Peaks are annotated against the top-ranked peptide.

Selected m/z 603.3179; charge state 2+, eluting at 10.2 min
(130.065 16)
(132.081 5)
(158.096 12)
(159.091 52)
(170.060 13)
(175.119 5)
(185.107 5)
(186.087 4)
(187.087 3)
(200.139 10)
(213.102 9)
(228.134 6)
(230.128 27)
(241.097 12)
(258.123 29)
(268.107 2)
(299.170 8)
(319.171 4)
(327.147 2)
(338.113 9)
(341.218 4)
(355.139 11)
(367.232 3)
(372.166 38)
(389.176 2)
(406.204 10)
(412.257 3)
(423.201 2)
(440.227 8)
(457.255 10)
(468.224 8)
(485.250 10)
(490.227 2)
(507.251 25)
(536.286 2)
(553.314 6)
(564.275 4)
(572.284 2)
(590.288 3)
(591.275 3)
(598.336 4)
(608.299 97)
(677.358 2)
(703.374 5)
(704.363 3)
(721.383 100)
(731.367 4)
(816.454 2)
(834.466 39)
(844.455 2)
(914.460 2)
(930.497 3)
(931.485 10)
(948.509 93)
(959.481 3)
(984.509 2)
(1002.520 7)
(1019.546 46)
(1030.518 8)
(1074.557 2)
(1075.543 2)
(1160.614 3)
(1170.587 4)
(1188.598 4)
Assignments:
  159.09 Imm-W
  175.12 y1
  186.09 internal AN
  200.14 internal NL-CO
  228.13 internal NL
  230.13 a2
  258.12 b2
  299.17 internal ANL
  319.17 y3
  341.22 internal NLL
  355.14 b3-NH3
  372.17 b3
  389.18 y4-NH3
  406.20 y4
  412.26 internal ANLL
  457.26 a4
  468.22 b4-NH3
  485.25 b4
  490.23 y5-NH3
  507.25 y5
  590.29 y6-H2O
  591.28 y6-NH3
  598.34 b5
  608.30 y6
  703.37 y7-H2O
  704.36 y7-NH3
  721.38 y7
  816.45 y8-H2O
  834.47 y8
  930.50 y9-H2O
  931.49 y9-NH3
  948.51 y9
  1002.52 y10-NH3
  1019.55 y10
Peptide call: WANLLTTSGSR
Match probability: 99%
Modifications: none; Chemical formula: C52H84N16O17; Calculated mass: 1204.6200 Da; Precursor mass error: +1.0 ppm; Intensity explained: 81%; Bond coverage: 9 of 10; Measured neutral mass: 1204.621 Da; Stretches of unproven order: G9-S10

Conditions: Proteolysis was carried out with trypsin. MS used: Orbitrap Fusion Lumos.